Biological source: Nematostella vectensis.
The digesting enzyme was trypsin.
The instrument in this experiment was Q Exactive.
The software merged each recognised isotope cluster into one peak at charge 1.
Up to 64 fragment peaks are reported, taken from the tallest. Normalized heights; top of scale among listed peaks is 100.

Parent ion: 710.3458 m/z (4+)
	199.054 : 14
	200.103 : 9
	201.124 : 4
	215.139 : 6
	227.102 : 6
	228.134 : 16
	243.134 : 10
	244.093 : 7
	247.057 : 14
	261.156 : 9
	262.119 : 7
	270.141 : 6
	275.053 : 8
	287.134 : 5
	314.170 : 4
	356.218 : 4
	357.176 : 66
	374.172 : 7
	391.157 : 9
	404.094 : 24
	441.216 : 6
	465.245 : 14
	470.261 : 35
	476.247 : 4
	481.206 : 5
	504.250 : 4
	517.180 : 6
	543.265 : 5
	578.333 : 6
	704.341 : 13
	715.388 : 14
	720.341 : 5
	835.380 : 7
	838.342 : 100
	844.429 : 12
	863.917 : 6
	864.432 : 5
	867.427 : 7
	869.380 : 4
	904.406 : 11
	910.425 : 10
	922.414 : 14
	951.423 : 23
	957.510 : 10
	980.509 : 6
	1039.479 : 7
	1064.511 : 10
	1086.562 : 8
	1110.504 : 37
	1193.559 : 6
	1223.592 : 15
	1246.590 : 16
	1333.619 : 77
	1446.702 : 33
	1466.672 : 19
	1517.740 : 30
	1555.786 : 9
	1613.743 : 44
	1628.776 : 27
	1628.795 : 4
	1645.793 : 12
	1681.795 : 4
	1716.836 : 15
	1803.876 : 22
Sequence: AMKPEFMSLSAQAISC[+57.0215]ELEHLGFNK, probability 99%
Modifications: carbamidomethylation on C16
Formula: C124H196N32O38S3
Theoretical neutral mass: 2837.3550 Da
Intensity explained: 46%
Backbone bonds with an ion: 17 of 24
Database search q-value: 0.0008
Precursor neutral mass: 2837.354 Da
Order taken from the database: A1-F6, G22-F23, N24-K25
Ion assignments: [(261.156, "y2"), (465.245, "y4"), (578.333, "y5"), (715.388, "y6"), (844.429, "y7"), (957.510, "y8"), (1086.562, "y9"), (1246.590, "y10"), (1333.619, "y11"), (1446.702, "y12"), (1517.740, "y13"), (1645.793, "y14"), (1716.836, "y15"), (1803.876, "y16"), (704.341, "b6"), (835.380, "b7"), (922.414, "b8"), (1193.559, "b11"), (470.261, "y8-H2O^2"), (1628.776, "y14-NH3"), (904.406, "b8-H2O"), (200.103, "int. AQ"), (201.124, "int. SL"), (215.139, "int. EL-CO"), (227.102, "int. PE"), (243.134, "int. EL"), (262.119, "int. FN"), (287.134, "int. SAQ"), (374.172, "int. PEF")]